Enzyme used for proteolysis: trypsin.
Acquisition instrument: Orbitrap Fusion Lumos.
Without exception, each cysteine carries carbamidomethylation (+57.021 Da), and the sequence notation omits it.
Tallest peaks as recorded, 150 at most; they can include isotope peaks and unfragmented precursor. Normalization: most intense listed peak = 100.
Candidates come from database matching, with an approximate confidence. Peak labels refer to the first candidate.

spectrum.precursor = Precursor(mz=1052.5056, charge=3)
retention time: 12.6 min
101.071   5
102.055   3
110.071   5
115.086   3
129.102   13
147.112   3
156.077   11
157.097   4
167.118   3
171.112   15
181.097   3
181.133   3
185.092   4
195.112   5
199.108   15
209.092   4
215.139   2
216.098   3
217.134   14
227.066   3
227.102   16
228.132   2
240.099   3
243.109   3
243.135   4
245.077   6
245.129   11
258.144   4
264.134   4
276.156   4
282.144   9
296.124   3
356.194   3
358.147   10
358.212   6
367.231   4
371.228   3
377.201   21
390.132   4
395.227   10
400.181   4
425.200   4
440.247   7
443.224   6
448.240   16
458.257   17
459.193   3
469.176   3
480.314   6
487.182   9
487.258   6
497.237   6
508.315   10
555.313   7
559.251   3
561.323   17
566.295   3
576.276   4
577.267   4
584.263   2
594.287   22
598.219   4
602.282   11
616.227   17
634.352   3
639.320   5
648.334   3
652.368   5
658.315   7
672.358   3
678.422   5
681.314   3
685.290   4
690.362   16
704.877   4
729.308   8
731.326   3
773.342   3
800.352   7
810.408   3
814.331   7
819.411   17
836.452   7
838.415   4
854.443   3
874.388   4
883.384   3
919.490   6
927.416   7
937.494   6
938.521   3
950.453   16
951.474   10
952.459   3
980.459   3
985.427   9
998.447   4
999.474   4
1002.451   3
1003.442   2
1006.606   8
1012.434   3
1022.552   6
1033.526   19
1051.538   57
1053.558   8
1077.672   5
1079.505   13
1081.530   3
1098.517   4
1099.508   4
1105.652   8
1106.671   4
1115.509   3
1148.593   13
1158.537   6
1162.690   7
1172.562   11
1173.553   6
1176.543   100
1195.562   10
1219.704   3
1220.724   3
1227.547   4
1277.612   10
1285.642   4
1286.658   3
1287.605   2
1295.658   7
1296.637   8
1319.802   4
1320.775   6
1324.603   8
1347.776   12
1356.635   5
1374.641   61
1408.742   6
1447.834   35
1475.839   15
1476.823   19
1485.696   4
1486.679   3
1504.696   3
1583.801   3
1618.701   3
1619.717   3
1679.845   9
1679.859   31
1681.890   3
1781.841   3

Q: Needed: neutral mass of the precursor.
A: The m/z less the proton mass (1.00728), all multiplied by 3, is 3154.495 Da.

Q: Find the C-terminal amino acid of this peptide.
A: That is lysine (K).

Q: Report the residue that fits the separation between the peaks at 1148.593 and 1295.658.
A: It works out to 147.065, which fits phenylalanine (F) (residue mass 147.068).

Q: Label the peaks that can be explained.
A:
y1 147.112
y2 276.156
y3 377.201
y4 448.240
y5 561.323
y6 690.362
y7 819.411
y8 950.453
y9 1079.505
y10 1176.543
y11 1277.612
y12 1374.641
y14 1618.701
y15^2+ 874.388
b3 371.228
b4 458.257
b5 555.313
b6 652.368
b8 836.452
b9 937.494
b11 1148.593
b12 1295.658
b12^2+ 648.334
b13 1408.742
b13^2+ 704.877
b16 1781.841
y1-H2O 129.102
y2-H2O 258.144
y6-H2O 672.358
y10-H2O 1158.537
y12-H2O 1356.635
y13-H2O 1485.696
y13-NH3 1486.679
b4-H2O 440.247
b6-H2O 634.352
b9-H2O 919.490
b10-H2O 1033.526
b11-NH3^2+ 566.295
b12-H2O^2+ 639.320
int SP-CO 157.097
int PP-CO 167.118
int PT-CO 171.112
int PT-H2O 181.097
int SP 185.092
int PP 195.112
int PT 199.108
int EP-H2O 209.092
int LE-CO 215.139
int TN 216.098
int PF-CO 217.134
int ED-H2O 227.066
int EP 227.102
int LE 243.135
int ED 245.077
int PF 245.129
int SPP-H2O 264.134
int SPP 282.144
int PFL 358.212
int EME 390.132
int PSTN 400.181
int EPTP 425.200
int TPEM 459.193
int PEME 487.182
int PFLE 487.258
int PPSTN 497.237
int PPPSTN 594.287
int PFLED 602.282
int PEMEE 616.227
int PTPEME 685.290
int PEMEEL 729.308
int PFLEDE 731.326
imm. E 102.055
y14 M+1 1619.717

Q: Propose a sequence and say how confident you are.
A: KLESPPPSTNPFLEDEPTPEMEELATEK
Certainty: very strong
Alternative assignments: none close